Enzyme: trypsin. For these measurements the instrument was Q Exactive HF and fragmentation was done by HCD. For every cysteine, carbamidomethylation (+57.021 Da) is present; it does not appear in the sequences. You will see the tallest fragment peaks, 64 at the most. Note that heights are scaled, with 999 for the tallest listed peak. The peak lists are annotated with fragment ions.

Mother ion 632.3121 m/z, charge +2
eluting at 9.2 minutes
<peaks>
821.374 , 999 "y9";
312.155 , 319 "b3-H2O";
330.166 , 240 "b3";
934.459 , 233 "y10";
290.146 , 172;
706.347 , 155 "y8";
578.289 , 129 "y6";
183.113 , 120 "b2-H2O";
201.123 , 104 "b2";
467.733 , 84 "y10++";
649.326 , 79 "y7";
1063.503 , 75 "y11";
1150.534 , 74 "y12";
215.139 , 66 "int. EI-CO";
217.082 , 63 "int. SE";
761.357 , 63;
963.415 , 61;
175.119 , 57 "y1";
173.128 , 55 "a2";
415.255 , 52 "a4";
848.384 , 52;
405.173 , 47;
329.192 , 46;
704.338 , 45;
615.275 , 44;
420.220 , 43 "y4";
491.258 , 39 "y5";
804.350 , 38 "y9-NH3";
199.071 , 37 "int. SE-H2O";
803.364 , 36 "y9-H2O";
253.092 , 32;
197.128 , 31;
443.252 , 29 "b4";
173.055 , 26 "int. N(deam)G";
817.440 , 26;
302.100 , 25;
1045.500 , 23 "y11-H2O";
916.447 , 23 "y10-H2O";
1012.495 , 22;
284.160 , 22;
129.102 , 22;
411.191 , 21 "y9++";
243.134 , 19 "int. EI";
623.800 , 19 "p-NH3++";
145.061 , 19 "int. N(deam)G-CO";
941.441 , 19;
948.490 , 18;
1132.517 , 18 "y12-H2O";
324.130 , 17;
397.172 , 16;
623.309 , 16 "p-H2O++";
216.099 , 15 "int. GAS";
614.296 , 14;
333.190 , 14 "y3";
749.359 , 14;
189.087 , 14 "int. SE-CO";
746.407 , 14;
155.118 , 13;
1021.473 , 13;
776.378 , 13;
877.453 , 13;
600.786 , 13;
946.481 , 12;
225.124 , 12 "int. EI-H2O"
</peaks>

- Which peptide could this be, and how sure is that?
  LSEIN(deam)GASASSAR 99%

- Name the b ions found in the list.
  b2, b3 and b4.

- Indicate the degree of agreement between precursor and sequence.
  Calculated m/z: 632.3124; error: -0.5 ppm.